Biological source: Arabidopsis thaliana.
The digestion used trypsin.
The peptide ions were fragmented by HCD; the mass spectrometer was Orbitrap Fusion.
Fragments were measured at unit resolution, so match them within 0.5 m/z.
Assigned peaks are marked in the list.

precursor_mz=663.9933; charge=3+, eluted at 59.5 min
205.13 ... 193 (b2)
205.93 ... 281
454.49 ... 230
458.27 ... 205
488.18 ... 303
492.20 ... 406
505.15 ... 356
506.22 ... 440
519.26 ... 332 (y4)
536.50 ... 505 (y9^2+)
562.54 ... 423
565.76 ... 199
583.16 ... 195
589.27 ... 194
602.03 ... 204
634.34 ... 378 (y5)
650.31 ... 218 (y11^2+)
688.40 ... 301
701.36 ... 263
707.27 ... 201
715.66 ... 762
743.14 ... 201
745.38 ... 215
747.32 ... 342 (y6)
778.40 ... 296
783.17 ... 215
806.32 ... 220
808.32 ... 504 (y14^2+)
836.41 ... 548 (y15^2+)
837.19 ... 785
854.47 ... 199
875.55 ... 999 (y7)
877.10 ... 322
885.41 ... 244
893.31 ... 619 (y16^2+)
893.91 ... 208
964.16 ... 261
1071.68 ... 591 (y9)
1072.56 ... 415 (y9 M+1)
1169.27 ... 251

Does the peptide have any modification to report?
No, none.

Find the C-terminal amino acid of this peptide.
It is arginine (R).

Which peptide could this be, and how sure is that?
GFNGGEEIDPVKLDGTWR
Match probability: 99%

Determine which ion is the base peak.
m/z 875.55 is identified as y7, representing the last 7 residues (KLDGTWR), charge 1+.

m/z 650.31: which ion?
The ion observed at m/z 650.31 is y11^2+. It represents the last 11 residues (IDPVKLDGTWR), charge 2+.

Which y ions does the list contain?
y4, y5, y6, y7, y9, y11, y14, y15 and y16.